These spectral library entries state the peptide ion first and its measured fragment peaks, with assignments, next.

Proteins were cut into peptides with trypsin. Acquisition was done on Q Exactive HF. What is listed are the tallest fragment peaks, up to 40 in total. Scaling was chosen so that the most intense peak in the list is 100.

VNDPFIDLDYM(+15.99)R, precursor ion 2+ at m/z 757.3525
120.081 46 imm. F
129.102 12
136.076 15 imm. Y
169.097 14
175.119 21 y1
185.092 14 int DP-CO
197.092 14 b2-NH3
213.087 17 int DP
214.119 26 b2
216.099 14
217.134 46 int PF-CO
230.077 20 int ND
245.129 50 int PF
271.060 42
296.124 14
312.120 11 b3-NH3
314.134 10
329.146 28 b3
358.212 10 int PFI
360.156 23 int DPF
409.166 10
421.220 27 y3-CH4SO
473.241 15 int DPFI
485.218 24 y3
536.246 12 y8-NH3²⁺
593.285 16 y9²⁺
600.245 18 y4
649.332 36 y5-CH4SO
713.329 31 y5
764.359 73 y6-CH4SO
828.357 72 y6
877.442 46 y7-CH4SO
941.441 48 y7
953.489 13
1024.511 34 y8-CH4SO
1085.601 23
1088.514 27 y8
1121.564 100 y9-CH4SO
1185.562 36 y9
1236.586 18 y10-CH4SO
Match confidence: near certain